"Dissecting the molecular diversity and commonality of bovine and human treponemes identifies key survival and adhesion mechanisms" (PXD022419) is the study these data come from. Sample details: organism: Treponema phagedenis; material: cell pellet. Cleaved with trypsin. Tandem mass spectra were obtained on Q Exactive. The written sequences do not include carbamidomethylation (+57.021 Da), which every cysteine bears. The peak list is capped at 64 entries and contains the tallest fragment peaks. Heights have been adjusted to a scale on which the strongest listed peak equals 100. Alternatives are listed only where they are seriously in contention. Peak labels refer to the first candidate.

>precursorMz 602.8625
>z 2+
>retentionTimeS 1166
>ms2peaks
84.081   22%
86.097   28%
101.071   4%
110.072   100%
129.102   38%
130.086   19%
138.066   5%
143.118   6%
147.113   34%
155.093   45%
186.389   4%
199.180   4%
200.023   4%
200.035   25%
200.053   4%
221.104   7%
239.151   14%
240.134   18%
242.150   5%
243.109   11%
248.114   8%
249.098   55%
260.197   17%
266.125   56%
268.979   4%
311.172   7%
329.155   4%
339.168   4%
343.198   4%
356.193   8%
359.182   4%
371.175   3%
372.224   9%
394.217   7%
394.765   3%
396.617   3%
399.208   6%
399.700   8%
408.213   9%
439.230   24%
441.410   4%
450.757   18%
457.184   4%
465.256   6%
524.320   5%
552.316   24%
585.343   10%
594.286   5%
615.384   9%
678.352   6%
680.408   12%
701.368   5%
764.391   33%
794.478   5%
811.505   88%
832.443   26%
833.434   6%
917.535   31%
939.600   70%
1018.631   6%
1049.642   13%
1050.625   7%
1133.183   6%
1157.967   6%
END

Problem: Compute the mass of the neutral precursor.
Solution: Subtract 1.00728 from the m/z and multiply the result by 2: 1203.710 Da.

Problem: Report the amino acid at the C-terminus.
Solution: That is lysine (K).

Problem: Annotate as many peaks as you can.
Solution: H immonium (110.072); y(7) (811.505); y(8) (939.600); b(2) (266.125); b(2)-NH3 (249.098); y(1)-H2O (129.102); y(1) (147.113); L/I immonium (86.097); b(7) (832.443); int. PVNQ (439.230); int. PVNQI (552.316); K-NH3 immonium (84.081); y(1)-NH3 (130.086); y(2) (260.197); int. NQ (243.109); b(7)-NH3^2 (408.213); y(5) (615.384); b(2)-H2O (248.114); int. NQI (356.193); b(3) (394.217); int. PVN (311.172); y(9)-NH3 (1050.625); y(7)-NH3 (794.478); int. QI (242.150); Q immonium (101.071)

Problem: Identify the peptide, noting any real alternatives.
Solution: HQKPVNQIIK 99%